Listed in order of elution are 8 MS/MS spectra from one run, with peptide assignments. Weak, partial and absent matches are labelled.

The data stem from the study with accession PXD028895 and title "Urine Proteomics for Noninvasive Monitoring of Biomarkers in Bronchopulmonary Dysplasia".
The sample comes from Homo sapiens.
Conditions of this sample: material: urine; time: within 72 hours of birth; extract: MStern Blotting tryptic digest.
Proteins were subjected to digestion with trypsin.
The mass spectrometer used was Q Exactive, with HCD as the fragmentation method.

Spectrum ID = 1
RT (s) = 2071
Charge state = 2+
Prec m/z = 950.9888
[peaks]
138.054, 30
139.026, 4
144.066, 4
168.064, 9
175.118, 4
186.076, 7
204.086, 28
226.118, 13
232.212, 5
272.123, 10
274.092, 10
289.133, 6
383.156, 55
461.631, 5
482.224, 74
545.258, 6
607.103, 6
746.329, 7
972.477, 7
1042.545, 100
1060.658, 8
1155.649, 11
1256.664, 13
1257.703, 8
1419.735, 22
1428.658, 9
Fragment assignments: 1042.545 [y9]; 1155.649 [y10]; 1256.664 [y11]; 1419.735 [y12]; 383.156 [b3]; 482.224 [b4]; 746.329 [b6]; 226.118 [PQ internal]
Assignment: (fo)-EPQVYTLPPSRDELTK (confidence 0.40)

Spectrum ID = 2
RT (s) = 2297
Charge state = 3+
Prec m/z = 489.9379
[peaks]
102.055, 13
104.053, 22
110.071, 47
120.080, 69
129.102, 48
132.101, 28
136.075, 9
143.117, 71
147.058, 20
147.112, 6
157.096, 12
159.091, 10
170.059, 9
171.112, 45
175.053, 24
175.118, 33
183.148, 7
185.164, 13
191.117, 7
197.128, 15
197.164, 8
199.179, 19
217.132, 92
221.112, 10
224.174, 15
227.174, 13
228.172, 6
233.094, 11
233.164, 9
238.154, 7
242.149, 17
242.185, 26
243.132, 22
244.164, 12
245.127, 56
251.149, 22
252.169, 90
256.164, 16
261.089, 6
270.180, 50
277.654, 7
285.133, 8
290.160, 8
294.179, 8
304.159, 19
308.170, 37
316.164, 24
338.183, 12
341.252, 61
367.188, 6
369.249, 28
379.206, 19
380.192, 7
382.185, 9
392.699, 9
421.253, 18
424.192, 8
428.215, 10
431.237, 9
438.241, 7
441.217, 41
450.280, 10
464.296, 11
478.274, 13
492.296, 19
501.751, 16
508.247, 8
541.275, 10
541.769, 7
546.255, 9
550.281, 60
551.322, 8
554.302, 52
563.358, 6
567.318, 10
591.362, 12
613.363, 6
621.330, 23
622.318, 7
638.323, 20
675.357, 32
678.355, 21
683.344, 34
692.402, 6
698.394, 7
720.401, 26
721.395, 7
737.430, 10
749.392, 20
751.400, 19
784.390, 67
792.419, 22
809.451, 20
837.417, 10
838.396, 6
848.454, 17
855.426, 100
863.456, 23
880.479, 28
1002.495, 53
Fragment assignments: 175.118 [y1]; 304.159 [y2]; 441.217 [y3]; 221.112 [y3 2+]; 554.302 [y4]; 277.654 [y4 2+]; 683.344 [y5]; 784.390 [y6]; 392.699 [y6 2+]; 855.426 [y7]; 428.215 [y7 2+]; 1002.495 [y8]; 501.751 [y8 2+]; 550.281 [y9 2+]; 367.188 [y9 3+]; 157.096 [b1]; 270.180 [b2]; 369.249 [b3]; 613.363 [b5]; 424.192 [y3-NH3]; 837.417 [y7-H2O]; 838.396 [y7-NH3]; 541.275 [y9-H2O 2+]; 541.769 [y9-NH3 2+]; 252.169 [b2-H2O]; 129.102 [a1]; 242.185 [a2]; 341.252 [a3]; 197.128 [VP internal]; 217.132 [PF-CO internal]; 243.132 [EL internal]; 245.127 [PF internal]; 251.149 [LH internal]; 316.164 [PFA internal]; 380.192 [ELH internal]; 546.255 [PFATE internal]; 102.055 [Imm-E]; 110.071 [Imm-H]; 120.080 [Imm-F]
Assignment: (fo)-KLVPFATELHER (confidence 0.65); else K(fo)LVPFATELHER (confidence 0.20)
The site of the modification is ambiguous.
Species: Homo sapiens

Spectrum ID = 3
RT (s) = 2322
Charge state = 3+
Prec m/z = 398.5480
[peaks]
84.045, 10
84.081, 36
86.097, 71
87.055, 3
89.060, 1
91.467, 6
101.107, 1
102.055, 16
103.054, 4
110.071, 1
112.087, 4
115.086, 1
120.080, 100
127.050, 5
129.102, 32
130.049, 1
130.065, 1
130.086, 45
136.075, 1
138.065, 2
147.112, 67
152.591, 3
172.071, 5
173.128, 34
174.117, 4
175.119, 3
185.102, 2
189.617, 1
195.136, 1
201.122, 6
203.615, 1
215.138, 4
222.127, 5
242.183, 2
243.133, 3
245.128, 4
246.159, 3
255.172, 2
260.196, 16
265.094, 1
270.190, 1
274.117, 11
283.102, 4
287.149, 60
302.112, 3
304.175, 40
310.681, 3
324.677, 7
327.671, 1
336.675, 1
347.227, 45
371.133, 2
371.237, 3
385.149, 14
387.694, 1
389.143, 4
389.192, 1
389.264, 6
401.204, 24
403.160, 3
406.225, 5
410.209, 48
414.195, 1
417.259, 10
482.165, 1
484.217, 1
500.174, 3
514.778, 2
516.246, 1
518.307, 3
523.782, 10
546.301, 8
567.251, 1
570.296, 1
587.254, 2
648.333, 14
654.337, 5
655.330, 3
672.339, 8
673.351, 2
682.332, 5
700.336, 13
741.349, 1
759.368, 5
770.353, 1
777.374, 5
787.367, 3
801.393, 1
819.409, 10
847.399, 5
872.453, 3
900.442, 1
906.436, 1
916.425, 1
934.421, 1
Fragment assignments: 147.112 [y1]; 260.196 [y2]; 347.227 [y3]; 174.117 [y3 2+]; 648.333 [y6]; 777.374 [y7]; 389.192 [y7 2+]; 523.782 [y9 2+]; 304.175 [b2]; 152.591 [b2 2+]; 417.259 [b3]; 546.301 [b4]; 700.336 [b6]; 847.399 [b7]; 129.102 [y1-H2O]; 130.086 [y1-NH3]; 242.183 [y2-H2O]; 759.368 [y7-H2O]; 872.453 [y8-H2O]; 514.778 [y9-H2O 2+]; 287.149 [b2-NH3]; 682.332 [b6-H2O]; 916.425 [b8-H2O]; 389.264 [a3]; 518.307 [a4]; 672.339 [a6]; 819.409 [a7]; 173.128 [SL-CO internal]; 201.122 [SL internal]; 215.138 [IE-CO internal]; 243.133 [IE internal]; 270.190 [RI internal]; 302.112 [D(-h2o)GF internal]; 389.143 [D(-h2o)GFS internal]; 84.045 [Imm-E-H2O]; 84.081 [Imm-K-NH3]; 86.097 [Imm-L/I]; 101.107 [Imm-K]; 102.055 [Imm-E]; 112.087 [Imm-R-NH3]; 120.080 [Imm-F]
Assignment: FRIED(-h2o)GFSLK (confidence 0.90)
Bonds covered: 8 of 9; Species: Homo sapiens

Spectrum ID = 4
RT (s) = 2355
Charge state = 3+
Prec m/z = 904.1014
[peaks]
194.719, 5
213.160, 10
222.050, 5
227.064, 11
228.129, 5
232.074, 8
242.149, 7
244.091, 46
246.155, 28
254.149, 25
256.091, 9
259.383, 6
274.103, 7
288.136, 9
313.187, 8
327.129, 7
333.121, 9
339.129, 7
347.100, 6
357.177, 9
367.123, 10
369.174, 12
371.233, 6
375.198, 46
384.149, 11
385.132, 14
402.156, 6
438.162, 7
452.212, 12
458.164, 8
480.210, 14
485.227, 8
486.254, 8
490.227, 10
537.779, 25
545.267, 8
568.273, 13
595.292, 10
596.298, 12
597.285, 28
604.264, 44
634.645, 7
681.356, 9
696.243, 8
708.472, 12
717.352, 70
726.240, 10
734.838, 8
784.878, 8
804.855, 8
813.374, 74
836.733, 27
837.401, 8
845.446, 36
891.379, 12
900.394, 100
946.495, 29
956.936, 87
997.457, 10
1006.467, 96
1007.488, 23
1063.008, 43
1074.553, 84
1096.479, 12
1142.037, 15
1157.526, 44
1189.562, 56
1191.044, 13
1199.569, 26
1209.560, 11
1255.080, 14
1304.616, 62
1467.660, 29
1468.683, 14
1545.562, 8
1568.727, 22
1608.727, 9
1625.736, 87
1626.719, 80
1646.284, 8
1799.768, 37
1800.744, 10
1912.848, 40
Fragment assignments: no assignments
Assignment: no peptide assigned

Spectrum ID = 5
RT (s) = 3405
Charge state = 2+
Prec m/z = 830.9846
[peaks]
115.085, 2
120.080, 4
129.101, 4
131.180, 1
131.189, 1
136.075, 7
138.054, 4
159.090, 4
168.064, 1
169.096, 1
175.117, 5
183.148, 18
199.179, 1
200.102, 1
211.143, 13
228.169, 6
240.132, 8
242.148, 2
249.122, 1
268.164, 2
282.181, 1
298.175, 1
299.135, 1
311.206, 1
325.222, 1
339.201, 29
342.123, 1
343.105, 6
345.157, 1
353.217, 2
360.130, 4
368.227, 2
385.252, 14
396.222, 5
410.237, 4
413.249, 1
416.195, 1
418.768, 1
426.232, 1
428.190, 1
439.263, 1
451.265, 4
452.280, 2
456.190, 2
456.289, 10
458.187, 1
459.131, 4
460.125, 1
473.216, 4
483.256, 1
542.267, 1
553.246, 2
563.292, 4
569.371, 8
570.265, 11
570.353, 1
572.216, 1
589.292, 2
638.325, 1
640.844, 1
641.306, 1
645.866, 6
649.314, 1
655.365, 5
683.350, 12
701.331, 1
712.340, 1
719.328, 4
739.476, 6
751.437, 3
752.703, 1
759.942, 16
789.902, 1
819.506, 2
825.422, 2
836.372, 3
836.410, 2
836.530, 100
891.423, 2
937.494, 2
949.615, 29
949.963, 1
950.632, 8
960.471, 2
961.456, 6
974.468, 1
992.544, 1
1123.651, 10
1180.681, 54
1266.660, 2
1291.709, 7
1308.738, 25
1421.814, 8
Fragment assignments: no assignments
Assignment: no reliable match

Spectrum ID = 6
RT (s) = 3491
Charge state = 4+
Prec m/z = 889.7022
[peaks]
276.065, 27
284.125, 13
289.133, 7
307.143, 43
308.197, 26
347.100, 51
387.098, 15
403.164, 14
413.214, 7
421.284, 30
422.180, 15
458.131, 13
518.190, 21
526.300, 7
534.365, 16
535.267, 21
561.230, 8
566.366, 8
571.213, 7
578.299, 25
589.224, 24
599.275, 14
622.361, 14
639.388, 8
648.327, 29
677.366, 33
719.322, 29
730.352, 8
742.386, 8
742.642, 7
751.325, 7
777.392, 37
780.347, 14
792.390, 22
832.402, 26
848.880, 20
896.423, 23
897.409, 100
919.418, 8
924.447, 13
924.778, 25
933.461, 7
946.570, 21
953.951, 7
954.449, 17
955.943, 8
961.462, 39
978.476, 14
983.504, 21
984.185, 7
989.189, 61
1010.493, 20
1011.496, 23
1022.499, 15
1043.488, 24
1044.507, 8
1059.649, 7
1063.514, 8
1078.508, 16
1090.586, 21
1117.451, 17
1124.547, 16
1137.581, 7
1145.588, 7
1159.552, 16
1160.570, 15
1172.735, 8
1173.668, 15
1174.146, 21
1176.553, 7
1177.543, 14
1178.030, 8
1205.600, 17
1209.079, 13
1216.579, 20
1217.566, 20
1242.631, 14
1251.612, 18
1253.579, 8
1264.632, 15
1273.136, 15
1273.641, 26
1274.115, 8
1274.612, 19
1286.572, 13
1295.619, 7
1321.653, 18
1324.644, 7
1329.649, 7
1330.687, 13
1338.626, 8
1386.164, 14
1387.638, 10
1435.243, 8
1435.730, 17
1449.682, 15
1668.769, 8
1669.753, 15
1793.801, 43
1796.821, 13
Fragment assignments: 307.143 [y2]; 578.299 [y5]; 677.366 [y6]; 792.390 [y7]; 1043.488 [y9]; 1286.572 [y11]; 780.347 [y13 2+]; 848.880 [y14 2+]; 1793.801 [y15]; 897.409 [y15 2+]; 953.951 [y16 2+]; 1010.493 [y17 2+]; 1159.552 [y20 2+]; 1216.579 [y21 2+]; 1273.136 [y22 2+]; 989.189 [y26 3+]; 403.164 [b3]; 518.190 [b4]; 589.224 [b5]; 896.423 [b8]; 289.133 [y2-H2O]; 1264.632 [y22-NH3 2+]; 571.213 [b5-H2O]; 561.230 [a5]; 284.125 [DAP internal]; 308.197 [PPI internal]; 347.100 [C(cam)DA internal]; 413.214 [LNAN internal]; 534.365 [PPIIL internal]; 954.449 [y16 2+ 13C]; 1273.641 [y22 2+ 13C]
Assignment: LEC(cam)DAPPIILNANLLLPHC(cam)LQDNHDVGTIC(cam)K picked at isotope +2 (confidence 0.75); else LEC(cam)DAPPIILNAN(deam)LLLPHC(cam)LQDNHDVGTIC(cam)K picked at isotope +1 (confidence 0.10)
Deamidation and a 13C precursor both add about 1 Da.
Species: Homo sapiens

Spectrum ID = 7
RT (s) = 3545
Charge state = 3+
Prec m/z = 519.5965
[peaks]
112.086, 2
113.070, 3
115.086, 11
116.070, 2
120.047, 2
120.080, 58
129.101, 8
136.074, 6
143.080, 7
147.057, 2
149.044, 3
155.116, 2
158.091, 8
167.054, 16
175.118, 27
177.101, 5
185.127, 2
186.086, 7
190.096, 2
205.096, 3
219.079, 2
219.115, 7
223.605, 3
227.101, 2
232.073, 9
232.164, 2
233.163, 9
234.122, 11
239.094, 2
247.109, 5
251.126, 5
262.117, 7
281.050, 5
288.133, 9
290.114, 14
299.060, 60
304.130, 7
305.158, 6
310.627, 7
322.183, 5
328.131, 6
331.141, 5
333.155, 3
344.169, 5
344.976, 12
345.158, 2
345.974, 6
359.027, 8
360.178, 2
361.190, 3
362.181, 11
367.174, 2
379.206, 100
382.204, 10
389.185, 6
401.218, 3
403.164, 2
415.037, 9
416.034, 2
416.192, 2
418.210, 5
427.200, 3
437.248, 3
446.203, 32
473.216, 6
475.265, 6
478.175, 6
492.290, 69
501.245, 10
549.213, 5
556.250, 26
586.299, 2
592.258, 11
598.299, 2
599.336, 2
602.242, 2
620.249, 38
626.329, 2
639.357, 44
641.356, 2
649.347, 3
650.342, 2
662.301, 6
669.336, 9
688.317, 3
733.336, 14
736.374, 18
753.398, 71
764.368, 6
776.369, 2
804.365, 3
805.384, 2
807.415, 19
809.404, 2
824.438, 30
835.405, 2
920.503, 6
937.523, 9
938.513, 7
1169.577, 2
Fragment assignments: 175.118 [y1]; 322.183 [y2]; 379.206 [y3]; 492.290 [y4]; 639.357 [y5]; 753.398 [y6]; 824.438 [y7]; 937.523 [y8]; 186.086 [b2]; 416.192 [b4]; 473.216 [b5]; 620.249 [b6]; 733.336 [b7]; 804.365 [b8]; 305.158 [y2-NH3]; 362.181 [y3-NH3]; 475.265 [y4-NH3]; 736.374 [y6-NH3]; 807.415 [y7-NH3]; 920.503 [y8-NH3]; 556.250 [b6-CH4SO]; 602.242 [b6-H2O]; 669.336 [b7-CH4SO]; 158.091 [a2]; 592.258 [a6]; 776.369 [a8]; 177.101 [GF-CO internal]; 185.127 [LA internal]; 205.096 [GF internal]; 234.122 [NF-CO internal]; 262.117 [NF internal]; 288.133 [MVG internal]; 304.130 [VGM(ox) internal]; 333.155 [ANF internal]; 389.185 [GM(ox)LA internal]; 446.203 [M(ox)LAN internal]; 112.086 [Imm-R-NH3]; 120.080 [Imm-F]
Assignment: (carb)-AAMVGM(ox)LANFLGFR (confidence 0.85)
Bonds covered: 11 of 13; Species: Homo sapiens

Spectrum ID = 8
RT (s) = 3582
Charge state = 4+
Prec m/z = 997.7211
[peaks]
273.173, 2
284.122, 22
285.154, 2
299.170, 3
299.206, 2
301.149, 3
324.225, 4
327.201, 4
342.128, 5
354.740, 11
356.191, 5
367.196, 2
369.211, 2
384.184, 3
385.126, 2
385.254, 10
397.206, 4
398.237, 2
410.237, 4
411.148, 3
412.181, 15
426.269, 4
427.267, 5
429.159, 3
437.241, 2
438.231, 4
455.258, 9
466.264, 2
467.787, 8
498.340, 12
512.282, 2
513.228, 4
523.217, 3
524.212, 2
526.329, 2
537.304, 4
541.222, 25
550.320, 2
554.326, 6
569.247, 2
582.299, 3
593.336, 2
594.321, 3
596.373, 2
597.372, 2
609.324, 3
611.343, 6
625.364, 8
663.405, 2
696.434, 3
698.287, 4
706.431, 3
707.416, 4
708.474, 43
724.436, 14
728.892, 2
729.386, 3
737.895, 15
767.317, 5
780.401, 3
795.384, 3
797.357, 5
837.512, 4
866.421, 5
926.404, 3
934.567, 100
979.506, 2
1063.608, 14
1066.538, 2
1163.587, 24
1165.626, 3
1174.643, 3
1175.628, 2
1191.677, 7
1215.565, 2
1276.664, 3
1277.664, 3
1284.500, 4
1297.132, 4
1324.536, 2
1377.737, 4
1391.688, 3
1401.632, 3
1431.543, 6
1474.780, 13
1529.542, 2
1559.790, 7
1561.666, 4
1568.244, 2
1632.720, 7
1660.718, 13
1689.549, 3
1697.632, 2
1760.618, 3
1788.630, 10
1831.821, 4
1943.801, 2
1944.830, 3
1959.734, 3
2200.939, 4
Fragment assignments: 609.324 [y5]; 795.384 [y7]; 866.421 [y8]; 979.506 [y9]; 1066.538 [y10]; 1163.587 [y11]; 582.299 [y11 2+]; 1276.664 [y12]; 1391.688 [y13]; 1559.790 [y15]; 780.401 [y15 2+]; 1277.664 [y12 13C]
Assignment: C(cam)EKPLLEKSHC(cam)IAEVENDEM(ox)PADLPSLAADFVESK (confidence 0.70); else C(cam)EKP(ox)LLEKSHC(cam)IAEVENDEMPADLPSLAADFVESK (confidence 0.20)
The site of the modification is ambiguous.
Species: Homo sapiens